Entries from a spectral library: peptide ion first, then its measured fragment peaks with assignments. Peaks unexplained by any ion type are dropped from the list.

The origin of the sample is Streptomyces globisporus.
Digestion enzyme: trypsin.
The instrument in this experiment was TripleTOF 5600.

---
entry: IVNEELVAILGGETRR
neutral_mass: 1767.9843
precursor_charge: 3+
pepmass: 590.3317
MZ: [72.081,86.098,175.119,185.165,213.161,259.092,536.315,592.857,657.387,675.341,721.903,770.408,770.431,778.927,828.457,972.553,1071.646,1184.726,1538.824]
relInt: [23,81,15,64,27,13,10,11,9,8,12,11,8,100,23,10,9,9,9]
ion: ["immonium V","immonium L/I","y1","a2","b2","int EE","y10++","y11++","y12++","y6","y13++","y14-NH3++","y7-H2O","y14++","y15++","y9","y10","y11","y14-H2O"]
Assignment confidence: 0.99

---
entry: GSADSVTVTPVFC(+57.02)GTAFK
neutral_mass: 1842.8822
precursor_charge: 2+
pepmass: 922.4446
MZ: [294.182,331.125,344.195,365.214,499.220,523.291,600.265,683.316,699.337,830.381,1026.509,1127.559,1226.613,1327.687,1426.738]
relInt: [9,16,8,7,8,16,10,12,8,28,100,82,26,68,13]
ion: ["y2","b4","int PVF","y3","b6-H2O","y5","b7-H2O","y6","b8-H2O","y7","y9","y10","y11","y12","y13"]
Assignment confidence: 0.99